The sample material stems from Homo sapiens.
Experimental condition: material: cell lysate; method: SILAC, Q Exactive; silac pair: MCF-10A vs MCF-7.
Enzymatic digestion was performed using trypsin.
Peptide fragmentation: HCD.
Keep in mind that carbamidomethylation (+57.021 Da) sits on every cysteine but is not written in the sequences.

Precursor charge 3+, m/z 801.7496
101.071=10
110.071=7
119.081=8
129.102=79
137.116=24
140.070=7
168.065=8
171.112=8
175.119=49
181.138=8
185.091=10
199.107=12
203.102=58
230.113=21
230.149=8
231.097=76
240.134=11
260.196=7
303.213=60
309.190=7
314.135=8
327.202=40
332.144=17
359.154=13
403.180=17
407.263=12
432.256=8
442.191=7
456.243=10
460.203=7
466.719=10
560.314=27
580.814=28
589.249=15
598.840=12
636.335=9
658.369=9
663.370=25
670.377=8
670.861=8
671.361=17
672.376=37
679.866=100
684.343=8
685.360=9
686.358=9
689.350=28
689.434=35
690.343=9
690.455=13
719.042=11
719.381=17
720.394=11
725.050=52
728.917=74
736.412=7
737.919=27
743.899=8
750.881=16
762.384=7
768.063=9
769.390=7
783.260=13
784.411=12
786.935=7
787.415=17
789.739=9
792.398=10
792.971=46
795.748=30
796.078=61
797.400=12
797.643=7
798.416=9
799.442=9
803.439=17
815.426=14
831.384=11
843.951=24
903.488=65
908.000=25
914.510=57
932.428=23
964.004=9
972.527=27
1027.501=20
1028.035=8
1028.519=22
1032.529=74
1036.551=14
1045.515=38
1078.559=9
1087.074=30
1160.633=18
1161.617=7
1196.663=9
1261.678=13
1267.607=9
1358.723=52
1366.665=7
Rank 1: TETQEKNTLPTKETIEQEKR
Chance of being right: 0.99
Mods: none
Chemical formula: C100H171N29O39
Calculated monoisotopic mass: 2402.2289 Da
Matched intensity: 61%
Bond coverage: 18 of 19
Taxon: Homo sapiens
Stretches of unproven order: T14-I15
Fragment assignments: Q immonium at 101.07, int. PT-CO at 171.11, y1 at 175.12, int. PT at 199.11, a2 at 203.10, int. TQ at 230.11, int. TK at 230.15, b2 at 231.10, y2 at 303.21, int. PTK-H2O at 309.19, b3-H2O at 314.14, int. PTK at 327.20, b3 at 332.14, int. ETQ at 359.15, y3 at 432.26, b4-H2O at 442.19, int. PTKE at 456.24, b4 at 460.20, b8^2 at 466.72, y4 at 560.31, y9^2 at 580.81, b5 at 589.25, int. PTKETI at 670.38, y11-H2O^2 at 670.86, y11^2 at 679.87, b12^2 at 686.36, y5 at 689.35, y18^3 at 725.05, y12^2 at 736.41, b13^2 at 750.88, y19^3 at 768.06, y13^2 at 786.94, b14-H2O^2 at 792.40, prec-H2O^3 at 795.75, prec-NH3^3 at 796.08, b7 at 831.38, y14^2 at 843.95, y7 at 903.49, y15^2 at 908.00, b8 at 932.43, y16-NH3^2 at 964.00, y16^2 at 972.53, b9-H2O at 1027.50, y17-NH3^2 at 1028.04, y8 at 1032.53, y17^2 at 1036.55, b9 at 1045.52, y18-NH3^2 at 1078.56, y18^2 at 1087.07, y9 at 1160.63, y10 at 1261.68, y11 at 1358.72